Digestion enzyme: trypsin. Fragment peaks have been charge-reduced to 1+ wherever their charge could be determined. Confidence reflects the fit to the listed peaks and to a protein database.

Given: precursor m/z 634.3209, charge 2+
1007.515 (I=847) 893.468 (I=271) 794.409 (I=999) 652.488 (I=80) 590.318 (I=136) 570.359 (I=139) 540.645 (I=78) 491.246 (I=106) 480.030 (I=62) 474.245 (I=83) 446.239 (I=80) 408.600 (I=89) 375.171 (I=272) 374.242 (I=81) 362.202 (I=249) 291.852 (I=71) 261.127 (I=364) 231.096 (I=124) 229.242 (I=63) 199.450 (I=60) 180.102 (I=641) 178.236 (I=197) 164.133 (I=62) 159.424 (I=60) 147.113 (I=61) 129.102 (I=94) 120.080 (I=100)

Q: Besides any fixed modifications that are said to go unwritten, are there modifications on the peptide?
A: Yes, specifically oxidation on M2.

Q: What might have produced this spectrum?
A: LM[+15.9949]NVGFVESQK - firm

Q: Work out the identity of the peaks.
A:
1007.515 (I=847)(y(9)) 893.468 (I=271)(y(8)) 794.409 (I=999)(y(7)) 652.488 (I=80)(?) 590.318 (I=136)(y(5)) 570.359 (I=139)(?) 540.645 (I=78)(?) 491.246 (I=106)(y(4)) 480.030 (I=62)(?) 474.245 (I=83)(b(4)) 446.239 (I=80)(?) 408.600 (I=89)(?) 375.171 (I=272)(b(3)) 374.242 (I=81)(?) 362.202 (I=249)(y(3)) 291.852 (I=71)(?) 261.127 (I=364)(b(2)) 231.096 (I=124)(?) 229.242 (I=63)(?) 199.450 (I=60)(?) 180.102 (I=641)(?) 178.236 (I=197)(?) 164.133 (I=62)(?) 159.424 (I=60)(?) 147.113 (I=61)(y(1)) 129.102 (I=94)(y(1)-18) 120.080 (I=100)(Imm-F)